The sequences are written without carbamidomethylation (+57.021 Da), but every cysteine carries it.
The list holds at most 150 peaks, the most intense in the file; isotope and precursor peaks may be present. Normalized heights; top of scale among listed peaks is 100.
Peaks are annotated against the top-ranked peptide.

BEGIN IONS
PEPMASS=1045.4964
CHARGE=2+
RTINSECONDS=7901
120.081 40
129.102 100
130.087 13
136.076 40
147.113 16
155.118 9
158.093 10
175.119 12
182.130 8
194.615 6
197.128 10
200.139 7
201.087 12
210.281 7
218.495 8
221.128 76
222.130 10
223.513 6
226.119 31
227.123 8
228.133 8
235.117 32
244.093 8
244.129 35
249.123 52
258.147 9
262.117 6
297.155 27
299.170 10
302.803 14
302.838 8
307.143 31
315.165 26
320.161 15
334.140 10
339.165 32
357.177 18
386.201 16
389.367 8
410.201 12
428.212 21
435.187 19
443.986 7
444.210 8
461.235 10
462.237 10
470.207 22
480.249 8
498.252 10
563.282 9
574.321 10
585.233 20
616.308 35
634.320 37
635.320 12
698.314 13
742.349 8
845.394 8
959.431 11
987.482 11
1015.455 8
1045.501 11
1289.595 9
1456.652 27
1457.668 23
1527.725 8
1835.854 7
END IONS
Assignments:
- y1, 147.113
- y2, 307.143
- y3, 470.207
- y4, 585.233
- y5, 698.314
- y6, 845.394
- y7, 959.431
- y13, 1527.725
- b2, 249.123
- b3, 320.161
- b4, 435.187
- b5, 563.282
- b6, 634.320
- y1-H2O, 129.102
- y1-NH3, 130.087
- b6-H2O, 616.308
- a2, 221.128
- parent²⁺, 1045.501
- int KA, 200.139
- int EN, 244.093
- int DK, 244.129
- int NF, 262.117
- int ADK, 315.165
- int FAD, 334.140
- int ADKA, 386.201
- int TVEN, 444.210
- int FADK, 462.237
- int PATVE, 498.252
- immonium F, 120.081
- immonium Y, 136.076
- a2+i, 222.130
- b6+i, 635.320
Best hit: TFADKAPATVENFLDYCK [0.99]
Elemental formula: C94H140N22O30S
Monoisotopic mass: 2088.9826 Da
Matched intensity: 62%
Backbone bonds with an ion: 12 of 17
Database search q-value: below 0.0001
Source protein: Peptidyl-prolyl cis-trans isomerase (ppiB, B4F1M7)
Precursor neutral mass: 2088.978 Da
Order not shown by the fragments: T1-F2, P7-E11

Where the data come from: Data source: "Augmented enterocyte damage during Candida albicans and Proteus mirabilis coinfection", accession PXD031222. Species listed for the study: Candida albicans and Proteus mirabilis HI4320. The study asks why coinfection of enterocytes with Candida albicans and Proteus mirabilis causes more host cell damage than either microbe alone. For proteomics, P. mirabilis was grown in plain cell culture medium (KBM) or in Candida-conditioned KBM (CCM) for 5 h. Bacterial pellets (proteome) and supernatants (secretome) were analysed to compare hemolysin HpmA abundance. Sample details: strain: HI4320; medium: KBM cell culture medium; treatment: none (unconditioned medium); time: 5 h. Proteolysis: trypsin. Mass spectrometer used: Q Exactive HF.